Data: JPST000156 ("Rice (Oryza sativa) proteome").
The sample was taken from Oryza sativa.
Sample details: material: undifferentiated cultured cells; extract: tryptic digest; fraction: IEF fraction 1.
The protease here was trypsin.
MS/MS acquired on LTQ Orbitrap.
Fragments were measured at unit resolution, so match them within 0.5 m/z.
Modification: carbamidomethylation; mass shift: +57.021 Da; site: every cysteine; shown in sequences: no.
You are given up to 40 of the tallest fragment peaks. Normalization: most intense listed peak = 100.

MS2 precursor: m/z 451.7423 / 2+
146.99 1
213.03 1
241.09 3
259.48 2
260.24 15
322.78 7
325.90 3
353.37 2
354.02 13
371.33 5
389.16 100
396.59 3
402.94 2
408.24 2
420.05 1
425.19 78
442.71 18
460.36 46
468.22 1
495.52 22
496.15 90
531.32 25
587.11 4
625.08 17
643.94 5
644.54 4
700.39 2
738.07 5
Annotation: 260.24 y2 +LK; 389.16 y3 +E; 460.36 y4 +A; 531.32 y5 +A; 644.54 y6 +L; 322.78 y6++; 371.33 y3-H2O; 241.09 b2-H2O; 354.02 b3-H2O; 425.19 b4-H2O; 496.15 b5-H2O; 625.08 b6-H2O; 442.71 p-H2O++
Match: EELAAELK
Estimated confidence: 99%
Molecular formula: C39H67N9O15 | Calculated mass: 901.4757 Da | Precursor mass error: -6.2 ppm | Intensity explained: 88% | Bonds covered: 5 of 7 | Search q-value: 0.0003 | Neutral mass: 901.470 Da